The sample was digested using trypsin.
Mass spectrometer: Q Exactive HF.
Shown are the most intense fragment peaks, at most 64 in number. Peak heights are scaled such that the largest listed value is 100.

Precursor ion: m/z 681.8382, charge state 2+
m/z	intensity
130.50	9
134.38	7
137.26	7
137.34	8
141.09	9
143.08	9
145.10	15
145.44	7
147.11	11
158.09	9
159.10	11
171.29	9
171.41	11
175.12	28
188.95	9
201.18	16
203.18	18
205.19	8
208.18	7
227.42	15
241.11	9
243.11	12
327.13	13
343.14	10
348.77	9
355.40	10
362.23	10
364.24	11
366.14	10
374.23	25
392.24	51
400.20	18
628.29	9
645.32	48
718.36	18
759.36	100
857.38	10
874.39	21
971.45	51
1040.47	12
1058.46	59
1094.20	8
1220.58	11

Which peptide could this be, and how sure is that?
{"(itraq8)-SPDNPMNQR": 0.98}

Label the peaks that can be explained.
175.12: y1, 645.32: y5, 759.36: y6, 874.39: y7, 971.45: y8, 392.24: b1, 718.36: b4, 158.09: y1-NH3, 400.20: y3-NH3, 628.29: y5-NH3, 364.24: a1, 327.13: PDN internal, 343.14: NPM internal

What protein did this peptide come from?
Coiled-coil domain containing 124 (CCDC124, A0A452F5P2), residues 207 to 215 (other genes whose proteins hold it: 1).